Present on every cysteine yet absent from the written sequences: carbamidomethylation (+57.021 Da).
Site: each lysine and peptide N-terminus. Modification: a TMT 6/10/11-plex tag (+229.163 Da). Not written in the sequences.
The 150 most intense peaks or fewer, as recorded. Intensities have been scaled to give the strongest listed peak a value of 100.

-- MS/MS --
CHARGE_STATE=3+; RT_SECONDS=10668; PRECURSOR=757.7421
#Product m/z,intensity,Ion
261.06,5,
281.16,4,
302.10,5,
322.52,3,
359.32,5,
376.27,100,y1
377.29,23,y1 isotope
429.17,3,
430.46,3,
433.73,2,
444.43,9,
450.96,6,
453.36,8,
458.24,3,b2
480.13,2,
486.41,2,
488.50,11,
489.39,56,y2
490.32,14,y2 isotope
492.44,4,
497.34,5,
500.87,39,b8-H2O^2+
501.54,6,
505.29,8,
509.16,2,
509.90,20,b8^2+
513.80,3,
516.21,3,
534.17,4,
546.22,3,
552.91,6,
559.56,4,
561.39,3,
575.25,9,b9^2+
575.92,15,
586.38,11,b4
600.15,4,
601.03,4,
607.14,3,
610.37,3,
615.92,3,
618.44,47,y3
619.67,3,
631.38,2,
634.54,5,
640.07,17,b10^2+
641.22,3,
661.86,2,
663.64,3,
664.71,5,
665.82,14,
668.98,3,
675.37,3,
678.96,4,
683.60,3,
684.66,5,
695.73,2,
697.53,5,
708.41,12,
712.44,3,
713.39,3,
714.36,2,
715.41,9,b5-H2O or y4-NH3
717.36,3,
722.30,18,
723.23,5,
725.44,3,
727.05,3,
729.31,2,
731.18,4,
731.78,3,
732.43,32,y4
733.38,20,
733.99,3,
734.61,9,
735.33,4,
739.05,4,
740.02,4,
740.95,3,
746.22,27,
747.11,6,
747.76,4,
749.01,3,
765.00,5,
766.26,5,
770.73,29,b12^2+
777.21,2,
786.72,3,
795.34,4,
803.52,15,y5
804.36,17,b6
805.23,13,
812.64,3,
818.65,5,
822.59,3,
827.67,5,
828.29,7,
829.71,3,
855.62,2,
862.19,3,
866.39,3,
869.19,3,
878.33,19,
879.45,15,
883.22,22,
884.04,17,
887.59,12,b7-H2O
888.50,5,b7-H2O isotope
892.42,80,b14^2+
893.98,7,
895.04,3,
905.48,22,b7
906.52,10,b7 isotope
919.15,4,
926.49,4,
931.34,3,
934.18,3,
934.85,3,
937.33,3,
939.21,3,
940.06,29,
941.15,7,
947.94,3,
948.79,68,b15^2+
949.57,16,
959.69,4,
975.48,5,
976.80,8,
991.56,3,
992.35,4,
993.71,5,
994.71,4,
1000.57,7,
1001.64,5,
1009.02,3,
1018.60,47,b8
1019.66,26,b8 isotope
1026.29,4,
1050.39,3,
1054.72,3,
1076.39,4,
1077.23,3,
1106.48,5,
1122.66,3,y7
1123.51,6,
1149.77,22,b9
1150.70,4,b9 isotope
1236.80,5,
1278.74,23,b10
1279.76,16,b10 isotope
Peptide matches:
1) VEGAFATIMEW[+3.9949]ANEIK: 90%
Mods: oxidation to kynurenine on W11
Formula: C97[13C]8H165N21[15N]2O30S
Calculated mass: 2270.2023 Da
Explained intensity: 54%
Cleavages seen: 12 of 15
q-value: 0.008

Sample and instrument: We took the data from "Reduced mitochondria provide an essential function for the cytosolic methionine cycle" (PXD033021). The biological source of the sample is Paratrimastix pyriformis. Sample conditions: material: cells; tmt channels: differential centrifugation subcellular fractions (LOPIT). Protease for the digest: trypsin. Fragmentation: CID; instrument: Orbitrap Fusion. Fragment tolerance: 0.5 m/z.